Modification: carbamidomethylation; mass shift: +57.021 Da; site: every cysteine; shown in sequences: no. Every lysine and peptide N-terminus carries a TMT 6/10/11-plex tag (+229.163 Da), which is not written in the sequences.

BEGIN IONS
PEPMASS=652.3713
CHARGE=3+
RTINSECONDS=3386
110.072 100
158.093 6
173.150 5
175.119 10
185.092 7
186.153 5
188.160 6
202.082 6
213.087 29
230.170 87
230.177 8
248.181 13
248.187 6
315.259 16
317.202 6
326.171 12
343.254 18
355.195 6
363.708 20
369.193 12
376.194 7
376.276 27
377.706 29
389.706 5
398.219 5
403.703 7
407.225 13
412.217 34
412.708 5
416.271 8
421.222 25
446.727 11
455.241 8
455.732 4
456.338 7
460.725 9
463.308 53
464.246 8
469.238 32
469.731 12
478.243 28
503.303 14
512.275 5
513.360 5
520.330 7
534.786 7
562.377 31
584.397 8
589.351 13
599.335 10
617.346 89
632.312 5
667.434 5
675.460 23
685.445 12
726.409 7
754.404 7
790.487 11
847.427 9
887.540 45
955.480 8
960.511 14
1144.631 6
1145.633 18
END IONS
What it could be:
1) SVSNHSNLPDIVSK, probability 0.99
Mods: only the fixed ones | Formula: C79[13C]8H145N21[15N]2O27 | Monoisotopic mass: 1954.0889 Da | Precursor mass error: +1.6 ppm | Cleavages seen: 13 of 13 | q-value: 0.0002 | From protein: N-alpha-acetyltransferase 16, NatA auxiliary subunit (NAA16, Q6N069) | Residues: 718-731 | Observed mass: 1954.092 Da
Marked peaks: [(376.276, "y1"), (463.308, "y2"), (562.377, "y3"), (675.460, "y4"), (790.487, "y5"), (887.540, "y6"), (317.202, "b1"), (416.271, "b2"), (503.303, "b3"), (617.346, "b4"), (754.404, "b5"), (377.706, "b5++"), (421.222, "b6++"), (955.480, "b7"), (478.243, "b7++"), (534.786, "b8++"), (599.335, "b4-H2O"), (369.193, "b5-NH3++"), (412.217, "b6-H2O++"), (412.708, "b6-NH3++"), (469.238, "b7-H2O++"), (469.731, "b7-NH3++"), (632.312, "b10-NH3++"), (589.351, "a4"), (726.409, "a5"), (185.092, "int PD-CO"), (202.082, "int SN"), (213.087, "int PD"), (326.171, "int LPD"), (512.275, "int PDIVS"), (110.072, "immonium H"), (230.170, "tag ion")]
Apparently also in the isolation window: ILGATIENSR (2+, m/z 651.88): y1 175.119, y3 376.194, b2 456.338, b3 513.360, b4 584.397, b5 685.445, y8 847.427, y9 960.511

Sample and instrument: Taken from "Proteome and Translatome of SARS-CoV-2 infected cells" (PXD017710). Organism: Homo sapiens. Sample conditions: run type: fraction series; material: cells; fraction: 8. Digest: trypsin. Fragmentation was carried out by HCD, with Q Exactive HF as the instrument.